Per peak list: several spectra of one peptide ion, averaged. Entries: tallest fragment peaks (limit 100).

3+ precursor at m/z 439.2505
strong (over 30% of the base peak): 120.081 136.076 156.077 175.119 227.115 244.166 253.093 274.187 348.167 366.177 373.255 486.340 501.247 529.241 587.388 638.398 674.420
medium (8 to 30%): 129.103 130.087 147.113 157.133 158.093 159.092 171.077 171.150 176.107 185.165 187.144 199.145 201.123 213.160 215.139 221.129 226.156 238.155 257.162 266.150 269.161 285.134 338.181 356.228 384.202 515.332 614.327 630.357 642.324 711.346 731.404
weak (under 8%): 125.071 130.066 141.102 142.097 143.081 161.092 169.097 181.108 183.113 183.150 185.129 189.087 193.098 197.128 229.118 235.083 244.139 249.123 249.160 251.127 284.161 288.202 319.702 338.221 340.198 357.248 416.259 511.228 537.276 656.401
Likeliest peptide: HDLYLSTLVVR (99%)
PTMs: none; Calculated mass: 1314.7296 Da; Intensity explained: 63%
Peak labels: y1 = 175.119 | y2 = 274.187 | y3 = 373.255 | y4 = 486.340 | y5 = 587.388 | y6 = 674.420 | b2 = 253.093 | b3 = 366.177 | b4 = 529.241 | b5 = 642.324 | y1-NH3 = 158.093 | y2-NH3 = 257.162 | y3-NH3 = 356.228 | b2-H2O = 235.083 | b3-H2O = 348.167 | b4-H2O = 511.228 | b6-H2O = 711.346 | a3 = 338.181 | a4 = 501.247 | a5 = 614.327 | internal-ST-CO = 161.092 | internal-ST-H2O = 171.077 | internal-VV-CO = 171.150 | internal-LS-H2O = 183.113 | internal-LV-CO = 185.165 | internal-TL-CO = 187.144 | internal-ST = 189.087 | internal-TL-H2O = 197.128 | internal-VV = 199.145 | internal-LS = 201.123 | internal-LV = 213.160 | internal-TL = 215.139 | internal-DL = 229.118 | immonium Y = 136.076

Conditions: Sample species: Escherichia coli. Ions fragmented via HCD.